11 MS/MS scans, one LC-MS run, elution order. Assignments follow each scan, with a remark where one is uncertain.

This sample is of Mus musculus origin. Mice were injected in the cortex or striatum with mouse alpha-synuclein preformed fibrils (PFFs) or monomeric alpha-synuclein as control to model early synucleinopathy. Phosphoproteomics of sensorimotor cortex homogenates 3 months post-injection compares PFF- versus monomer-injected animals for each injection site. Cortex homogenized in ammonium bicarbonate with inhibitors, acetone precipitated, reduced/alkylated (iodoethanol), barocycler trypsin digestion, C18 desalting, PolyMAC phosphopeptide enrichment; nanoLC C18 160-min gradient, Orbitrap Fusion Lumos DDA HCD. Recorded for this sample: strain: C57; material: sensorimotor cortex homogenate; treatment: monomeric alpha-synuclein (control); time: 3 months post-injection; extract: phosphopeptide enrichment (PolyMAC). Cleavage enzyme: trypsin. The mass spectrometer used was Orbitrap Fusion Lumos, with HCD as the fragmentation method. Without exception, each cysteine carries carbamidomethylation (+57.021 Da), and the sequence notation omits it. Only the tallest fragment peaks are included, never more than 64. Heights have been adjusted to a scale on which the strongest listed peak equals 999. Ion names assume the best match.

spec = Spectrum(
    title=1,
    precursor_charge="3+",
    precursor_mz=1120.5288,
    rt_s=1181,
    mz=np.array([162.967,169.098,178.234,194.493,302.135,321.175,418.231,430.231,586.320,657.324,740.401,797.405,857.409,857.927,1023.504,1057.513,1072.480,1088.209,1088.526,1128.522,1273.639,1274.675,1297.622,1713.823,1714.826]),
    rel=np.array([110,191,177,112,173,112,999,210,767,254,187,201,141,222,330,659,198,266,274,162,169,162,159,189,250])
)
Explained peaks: 321.18 = y3 +SSK | 418.23 = y4 +P | 586.32 = y6 +PA | 1057.51 = y11 | 1713.82 = y18 | 857.41 = y18 2+ | 430.23 = b4 | 740.40 = b8 | 797.41 = b9 +G | 1023.50 = b11 +PE | 169.10 = internal AP | 302.14 = internal TEA | 1714.83 = y18 M+1
Assignment: KTEAPAAAGPEAKS[+79.9663]DAAPAASDSKPSSAEPAPSSK (85%)
Calculated monoisotopic mass: 3358.5566 Da
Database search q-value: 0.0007
Order not shown by the fragments: K1-A4, P5-A8, P10-E11, A12-A17, P18-K24, P25-E29, P30-A31, S33-K35

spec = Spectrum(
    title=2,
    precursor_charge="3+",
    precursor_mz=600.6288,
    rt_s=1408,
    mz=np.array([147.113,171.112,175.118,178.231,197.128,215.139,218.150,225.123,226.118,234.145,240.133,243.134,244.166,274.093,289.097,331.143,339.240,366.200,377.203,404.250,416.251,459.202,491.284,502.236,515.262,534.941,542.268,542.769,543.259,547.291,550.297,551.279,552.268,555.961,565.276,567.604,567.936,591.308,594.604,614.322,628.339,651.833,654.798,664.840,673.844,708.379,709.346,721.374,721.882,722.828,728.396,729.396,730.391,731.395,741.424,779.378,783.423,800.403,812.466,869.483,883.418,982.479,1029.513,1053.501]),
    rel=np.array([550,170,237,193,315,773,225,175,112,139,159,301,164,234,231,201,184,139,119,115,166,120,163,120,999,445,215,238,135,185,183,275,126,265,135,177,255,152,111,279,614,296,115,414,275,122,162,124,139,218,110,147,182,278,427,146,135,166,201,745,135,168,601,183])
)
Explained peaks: 147.11 = y1 +K | 377.20 = y3 +TE | 731.40 = y6 +PEK | 366.20 = y6 2+ | 722.83 = y12 2+ | 779.38 = y13 2+ +I | 243.13 = b2 +EL | 673.84 = y12-H3PO4 2+ | 730.39 = y13-H3PO4 2+ | 225.12 = b2-H2O | 783.42 = b7-H2O | 215.14 = a2
Assignment: ELITTKDTS[+79.9663]PEKTEK (75%) / ELITTKDT[+79.9663]SPEKTEK (5%) / ELITT[+79.9663]KDTSPEKTEK (5%)
Positional isomers that this scan does not fully resolve.
Probably co-isolated: GLCGAIHSSVAK (2+, m/z 600.31): 171.11 = b2 | 218.15 = y2 | 331.14 = b3 | 404.25 = y4 | 459.20 = b5 | 491.28 = y5 | 628.34 = y6 | 709.35 = b7 | 741.42 = y7 | 812.47 = y8 | 869.48 = y9 | 982.48 = b10 | 1029.51 = y10

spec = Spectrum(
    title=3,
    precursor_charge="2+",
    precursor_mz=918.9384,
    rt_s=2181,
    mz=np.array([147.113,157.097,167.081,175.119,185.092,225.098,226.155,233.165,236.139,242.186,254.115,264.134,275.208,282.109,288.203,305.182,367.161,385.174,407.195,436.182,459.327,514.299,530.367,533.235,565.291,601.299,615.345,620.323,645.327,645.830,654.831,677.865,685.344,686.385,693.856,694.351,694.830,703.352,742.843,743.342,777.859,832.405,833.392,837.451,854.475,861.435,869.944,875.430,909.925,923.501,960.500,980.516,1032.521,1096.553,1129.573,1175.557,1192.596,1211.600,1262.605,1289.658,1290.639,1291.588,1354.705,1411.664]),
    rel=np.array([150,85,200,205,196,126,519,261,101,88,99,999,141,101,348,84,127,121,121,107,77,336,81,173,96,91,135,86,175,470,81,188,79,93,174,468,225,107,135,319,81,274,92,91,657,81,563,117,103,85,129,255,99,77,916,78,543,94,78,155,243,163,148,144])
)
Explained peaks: 147.11 = y1 +K | 305.18 = y3 +SA | 832.41 = y8 | 1032.52 = y10 +LS | 1129.57 = y11 +P | 565.29 = y11 2+ | 677.87 = y13 2+ +PK | 385.17 = b4-H3PO4 | 869.94 = prec-H3PO4 2+ | 909.93 = prec-H2O 2+
Assignment: S[+79.9663]LSDPKPLSPTAEESAK (85%)
Calculated monoisotopic mass: 1835.8554 Da
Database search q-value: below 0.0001
Order not shown by the fragments: S1-D4, P5-K6, L8-S9, P10-E14, S15-A16

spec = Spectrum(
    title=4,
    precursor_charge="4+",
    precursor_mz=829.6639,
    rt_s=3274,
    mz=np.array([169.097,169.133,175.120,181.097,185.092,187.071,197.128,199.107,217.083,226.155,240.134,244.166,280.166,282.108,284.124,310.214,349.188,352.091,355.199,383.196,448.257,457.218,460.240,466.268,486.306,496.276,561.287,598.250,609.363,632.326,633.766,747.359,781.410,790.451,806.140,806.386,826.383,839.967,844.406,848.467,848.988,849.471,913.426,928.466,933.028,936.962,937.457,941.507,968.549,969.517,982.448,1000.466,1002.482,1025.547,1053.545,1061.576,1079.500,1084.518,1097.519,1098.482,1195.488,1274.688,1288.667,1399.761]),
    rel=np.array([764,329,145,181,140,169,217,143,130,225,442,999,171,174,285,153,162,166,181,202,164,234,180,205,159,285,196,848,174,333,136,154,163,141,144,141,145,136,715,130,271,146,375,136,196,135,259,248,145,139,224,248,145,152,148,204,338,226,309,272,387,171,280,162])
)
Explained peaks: 244.17 = y2 +PK | 460.24 = y4 +SE | 561.29 = y5 +T | 632.33 = y6 +A | 747.36 = y7 +D | 844.41 = y8 +P | 1195.49 = y11 +PSS[+79.9663] | 598.25 = y11 2+ | 633.77 = y12 2+ +A | 187.07 = b2 +AD | 284.12 = b3 +P | 383.20 = b4 +V | 496.28 = b5 +L | 609.36 = b6 +L | 1288.67 = b12 | 941.51 = b18 2+ | 226.16 = y2-H2O | 355.20 = y3-H2O | 913.43 = y9-H3PO4 | 457.22 = y9-H3PO4 2+ | 1000.47 = y10-H3PO4 | 1097.52 = y11-H3PO4 | 169.10 = internal PA | 169.13 = internal PV-CO | 181.10 = internal PT-H2O | 185.09 = internal PS | 197.13 = internal PV | 199.11 = internal PT | 217.08 = internal SE | 240.13 = internal PAA | 310.21 = internal PVL | 352.09 = internal PSS[+79.9663] | 466.27 = internal PAPTV
Assignment: ADPVLLNNHSNLKPAPTVPAAPSS[+79.9663]PDATSEPK (98%)
Calculated monoisotopic mass: 3314.6184 Da
Order not shown by the fragments: A1-D2, N7-L12, K13-V18, P19-A20, P22-S24, S29-E30, P31-K32

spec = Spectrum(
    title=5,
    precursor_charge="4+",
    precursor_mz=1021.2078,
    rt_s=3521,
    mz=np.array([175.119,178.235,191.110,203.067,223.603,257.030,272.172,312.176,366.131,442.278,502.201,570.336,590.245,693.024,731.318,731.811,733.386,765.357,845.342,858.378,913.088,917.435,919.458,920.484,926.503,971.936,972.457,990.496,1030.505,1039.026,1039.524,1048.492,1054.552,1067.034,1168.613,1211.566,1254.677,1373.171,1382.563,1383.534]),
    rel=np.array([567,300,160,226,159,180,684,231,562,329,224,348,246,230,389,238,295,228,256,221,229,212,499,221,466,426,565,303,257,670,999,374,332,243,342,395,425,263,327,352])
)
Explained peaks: 175.12 = y1 +R | 312.18 = y2 +H | 926.50 = y8 | 1054.55 = y9 +Q | 1254.68 = y11 +SL | 990.50 = y18 2+ | 1039.03 = y19 2+ +P | 693.02 = y19 3+ | 203.07 = b2 +SD | 366.13 = b3 +Y | 1382.56 = b13 | 1030.51 = y19-NH3 2+ | 1039.52 = y19 2+ M+1
Assignment: SDYATYSNSNHAAPSSNAS[+79.9663]PPEGFASHSLQTSDVVIHR (55%) / SDYATYSNSNHAAPS[+79.9663]SNASPPEGFASHSLQTSDVVIHR (15%) / SDYATYSNSNHAAPSS[+79.9663]NASPPEGFASHSLQTSDVVIHR (15%)
Positional isomers that this scan does not fully resolve.

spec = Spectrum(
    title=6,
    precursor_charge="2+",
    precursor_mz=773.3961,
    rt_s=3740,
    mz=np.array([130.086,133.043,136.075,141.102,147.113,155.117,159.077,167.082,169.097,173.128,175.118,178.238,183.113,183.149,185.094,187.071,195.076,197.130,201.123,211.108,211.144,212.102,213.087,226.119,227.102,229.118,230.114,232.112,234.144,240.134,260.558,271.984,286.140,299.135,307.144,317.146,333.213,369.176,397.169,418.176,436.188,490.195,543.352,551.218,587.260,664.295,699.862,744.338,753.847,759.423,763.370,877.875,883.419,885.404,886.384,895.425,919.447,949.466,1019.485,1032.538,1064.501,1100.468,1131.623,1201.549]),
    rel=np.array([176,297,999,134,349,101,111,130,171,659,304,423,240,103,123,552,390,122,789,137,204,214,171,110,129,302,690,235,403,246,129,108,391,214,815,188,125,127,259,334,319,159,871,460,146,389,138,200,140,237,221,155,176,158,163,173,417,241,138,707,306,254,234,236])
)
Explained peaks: 147.11 = y1 +K | 234.14 = y2 +S | 333.21 = y3 +V | 543.35 = y5 +PL | 759.42 = y7 +TD | 919.45 = y8 +C | 1032.54 = y9 +L | 229.12 = b2 +EV | 286.14 = b3 +G | 130.09 = y1-NH3 | 699.86 = y13-H2O 2+ | 211.11 = b2-H2O | 397.17 = b4-H2O | 201.12 = a2 | 490.20 = internal LCTD | 133.04 = C(cam) immonium
Assignment: EVGEVLCTDPLVSK (99%)
Calculated monoisotopic mass: 1544.7756 Da
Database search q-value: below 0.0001
Order not shown by the fragments: E1-V2, E4-V5, T8-D9, P10-L11

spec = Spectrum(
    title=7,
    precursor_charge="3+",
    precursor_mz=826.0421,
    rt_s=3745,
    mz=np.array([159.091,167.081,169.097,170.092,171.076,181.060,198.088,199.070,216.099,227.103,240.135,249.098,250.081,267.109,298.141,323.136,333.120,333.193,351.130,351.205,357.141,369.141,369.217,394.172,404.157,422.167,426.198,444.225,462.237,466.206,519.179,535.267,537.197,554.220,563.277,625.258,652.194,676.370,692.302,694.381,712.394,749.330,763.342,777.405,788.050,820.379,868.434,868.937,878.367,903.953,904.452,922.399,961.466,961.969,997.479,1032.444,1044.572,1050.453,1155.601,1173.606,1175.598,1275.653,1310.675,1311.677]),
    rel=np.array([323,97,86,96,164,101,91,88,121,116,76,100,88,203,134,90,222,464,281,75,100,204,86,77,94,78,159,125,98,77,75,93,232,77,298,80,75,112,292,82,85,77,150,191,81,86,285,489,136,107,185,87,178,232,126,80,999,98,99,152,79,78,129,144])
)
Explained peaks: 333.19 = y2 +WK | 462.24 = y3 +E | 563.28 = y4 +T | 676.37 = y5 +I | 777.41 = y6 +T | 1044.57 = y9 +PGI | 1173.61 = y10 +E | 1310.68 = y11 +H | 868.43 = y15 2+ | 903.95 = y16 2+ +A | 961.47 = y17 2+ +D | 216.10 = b2 +QS | 444.23 = y3-H2O | 1155.60 = y10-H2O | 198.09 = b2-H2O | 199.07 = b2-NH3 | 652.19 = b6-H2O | 820.38 = prec-NH3 3+ | 169.10 = internal AP | 227.10 = internal PE | 249.10 = internal HE-H2O | 267.11 = internal HE | 298.14 = internal APE | 426.20 = internal PEAQ | 466.21 = internal EAQH | 692.30 = internal PEAQHE | 159.09 = W immonium | 868.94 = y15 2+ M+1 | 904.45 = y16 2+ M+1 | 961.97 = y17 2+ M+1 | 1311.68 = y11 M+1
Assignment: QSS[+79.9663]TADAPEAQHEPGITITEWK (65%) / QSST[+79.9663]ADAPEAQHEPGITITEWK (30%)
Positional isomers that this scan does not fully resolve.

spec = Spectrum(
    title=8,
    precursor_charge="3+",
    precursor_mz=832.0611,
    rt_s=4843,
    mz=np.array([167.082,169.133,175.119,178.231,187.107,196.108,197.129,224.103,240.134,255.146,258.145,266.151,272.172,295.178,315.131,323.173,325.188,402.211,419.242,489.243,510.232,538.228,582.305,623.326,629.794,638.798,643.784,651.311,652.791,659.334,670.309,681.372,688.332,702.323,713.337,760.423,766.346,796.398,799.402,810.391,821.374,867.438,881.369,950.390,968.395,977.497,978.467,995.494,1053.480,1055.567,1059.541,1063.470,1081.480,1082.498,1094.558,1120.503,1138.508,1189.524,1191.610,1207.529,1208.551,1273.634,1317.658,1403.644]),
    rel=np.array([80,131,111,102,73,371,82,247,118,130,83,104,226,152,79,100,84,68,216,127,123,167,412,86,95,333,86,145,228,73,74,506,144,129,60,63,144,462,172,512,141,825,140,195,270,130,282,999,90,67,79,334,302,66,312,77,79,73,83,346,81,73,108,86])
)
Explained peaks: 175.12 = y1 +R | 272.17 = y2 +P | 419.24 = y3 +F | 582.31 = y4 +Y | 681.37 = y5 +V | 796.40 = y6 +D | 867.44 = y7 +A | 995.49 = y8 +Q | 1094.56 = y9 +V | 1191.61 = y10 +P | 538.23 = b5 | 651.31 = b6 +L | 255.15 = y2-NH3 | 402.21 = y3-NH3 | 978.47 = y8-NH3 | 489.24 = y8-H2O 2+ | 1317.66 = y12-H3PO4 | 659.33 = y12-H3PO4 2+ | 510.23 = a5 | 169.13 = internal PV-CO | 197.13 = internal PV | 240.13 = internal SLG-H2O | 258.15 = internal SLG | 315.13 = internal QAD | 325.19 = internal PVQ
Assignment: LDDGHLNNSLGS[+79.9663]PVQADVYFPR (85%)
Calculated monoisotopic mass: 2493.1326 Da
Order not shown by the fragments: L1-H5, N7-S12

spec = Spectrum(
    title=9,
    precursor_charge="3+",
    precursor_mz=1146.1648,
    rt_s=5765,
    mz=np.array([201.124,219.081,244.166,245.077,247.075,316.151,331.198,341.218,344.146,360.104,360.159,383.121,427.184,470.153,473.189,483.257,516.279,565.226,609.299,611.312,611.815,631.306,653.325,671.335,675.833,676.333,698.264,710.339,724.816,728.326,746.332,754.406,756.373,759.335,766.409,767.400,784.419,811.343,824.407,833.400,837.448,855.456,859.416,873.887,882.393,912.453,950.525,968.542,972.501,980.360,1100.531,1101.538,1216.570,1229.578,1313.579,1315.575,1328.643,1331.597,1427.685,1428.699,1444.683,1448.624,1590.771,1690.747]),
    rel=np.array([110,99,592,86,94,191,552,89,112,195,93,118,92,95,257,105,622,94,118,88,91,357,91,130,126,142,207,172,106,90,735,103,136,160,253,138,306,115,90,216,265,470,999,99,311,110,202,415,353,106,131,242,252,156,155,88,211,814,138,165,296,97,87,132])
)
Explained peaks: 244.17 = y2 +PK | 331.20 = y3 +S | 516.28 = y5 +GQ | 631.31 = y6 +D | 746.33 = y7 +D | 859.42 = y8 +L | 972.50 = y9 +I | 1101.54 = y10 +E | 1216.57 = y11 +D | 1331.60 = y12 +D | 1444.68 = y13 +I | 1690.75 = y15 +DM | 671.34 = b7 | 784.42 = b8 +L | 855.46 = b9 +A | 968.54 = b10 +L | 728.33 = y7-H2O | 1313.58 = y12-H2O | 653.33 = b7-H2O | 766.41 = b8-H2O | 767.40 = b8-NH3 | 837.45 = b9-H2O | 950.53 = b10-H2O | 1448.62 = b14-H2O | 201.12 = internal LS | 219.08 = internal DM-CO | 245.08 = internal DE | 247.08 = internal DM | 344.15 = internal IDD | 360.10 = internal DDE | 360.16 = internal LDM | 473.19 = internal IDDE | 483.26 = internal PGLSQ
Assignment: TPGLSQSLALSS[+79.9663]DES[+79.9663]LDMIDDEILDDGQSPK (50%) / TPGLSQSLALS[+79.9663]S[+79.9663]DESLDMIDDEILDDGQSPK (40%) / TPGLSQSLALS[+79.9663]SDES[+79.9663]LDMIDDEILDDGQSPK (10%)
Positional isomers that this scan does not fully resolve.
Probably co-isolated: WGEAGAEYVVESTGVFTTMEK (2+, m/z 1146.03): 912.45 = y8 | 1100.53 = y10 | 1229.58 = y11 | 1328.64 = y12 | 1590.77 = y14

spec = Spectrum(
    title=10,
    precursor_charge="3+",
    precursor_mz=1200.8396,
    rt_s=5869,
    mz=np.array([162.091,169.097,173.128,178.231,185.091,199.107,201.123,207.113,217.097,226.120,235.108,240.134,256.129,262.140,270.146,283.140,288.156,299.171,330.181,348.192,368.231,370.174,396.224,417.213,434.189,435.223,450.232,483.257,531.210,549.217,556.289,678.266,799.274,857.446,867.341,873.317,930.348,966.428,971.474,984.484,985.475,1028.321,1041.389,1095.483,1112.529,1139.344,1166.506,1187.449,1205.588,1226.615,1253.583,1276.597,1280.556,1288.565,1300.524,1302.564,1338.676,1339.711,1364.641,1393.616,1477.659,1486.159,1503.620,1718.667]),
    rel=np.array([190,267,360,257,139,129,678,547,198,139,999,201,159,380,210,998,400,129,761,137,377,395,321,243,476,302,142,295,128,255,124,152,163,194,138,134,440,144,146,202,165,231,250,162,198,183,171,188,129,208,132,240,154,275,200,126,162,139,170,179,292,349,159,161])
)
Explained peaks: 262.14 = y2 +KD | 434.19 = y4 +GD | 549.22 = y5 +D | 678.27 = y6 +E | 235.11 = b2 +FS | 348.19 = b3 +I | 435.22 = b4 +S | 531.21 = y5-H2O | 1028.32 = y10-H3PO4 | 217.10 = b2-H2O | 330.18 = b3-H2O | 417.21 = b4-H2O | 971.47 = b10-NH3 | 1205.59 = b12-NH3 | 1477.66 = b28-H3PO4 2+ | 207.11 = a2 | 256.13 = internal SPA | 270.15 = internal SIS-H2O | 283.14 = internal PAN | 288.16 = internal SIS | 299.17 = internal ANI | 370.17 = internal SPAN | 396.22 = internal PANI
Assignment: FSISPANIASFSLTHLTDSDIEQGGS[+79.9663]S[+79.9663]EDGDKD (85%)
Calculated monoisotopic mass: 3599.4866 Da
Order not shown by the fragments: F1-S2, P5-S27, G30-D31, K32-D33

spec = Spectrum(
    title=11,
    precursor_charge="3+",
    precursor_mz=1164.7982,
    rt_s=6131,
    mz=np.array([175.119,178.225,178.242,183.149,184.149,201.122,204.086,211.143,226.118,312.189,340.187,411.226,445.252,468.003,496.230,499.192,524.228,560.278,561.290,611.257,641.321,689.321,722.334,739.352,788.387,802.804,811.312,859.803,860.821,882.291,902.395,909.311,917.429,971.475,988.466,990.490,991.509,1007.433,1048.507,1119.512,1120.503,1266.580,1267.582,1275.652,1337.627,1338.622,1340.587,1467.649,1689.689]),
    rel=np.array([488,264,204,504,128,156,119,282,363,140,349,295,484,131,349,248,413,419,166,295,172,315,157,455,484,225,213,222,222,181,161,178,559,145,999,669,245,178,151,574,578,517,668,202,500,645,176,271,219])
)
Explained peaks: 175.12 = y1 +R | 445.25 = y4 +QAA | 560.28 = y5 +D | 689.32 = y6 +E | 788.39 = y7 +V | 917.43 = y8 +E | 988.47 = y9 +A | 1119.51 = y10 +M | 1266.58 = y11 +F | 1337.63 = y12 +A | 524.23 = b4 | 611.26 = b5 +S | 739.35 = b6 +K | 859.80 = b15-H3PO4 2+ | 496.23 = a4 | 183.15 = internal PL-CO | 211.14 = internal PL | 340.19 = internal PLE | 411.23 = internal PLEA | 1267.58 = y11 M+1 | 1338.62 = y12 M+1
Assignment: [-17.0265]-QQFHSKPADS[+79.9663]DS[+79.9663]DDDPLEAFMAEVEDQAAR (90%)
Calculated monoisotopic mass: 3491.3538 Da
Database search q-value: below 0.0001
Order not shown by the fragments: Q1-H4, P7-E18, Q27-A29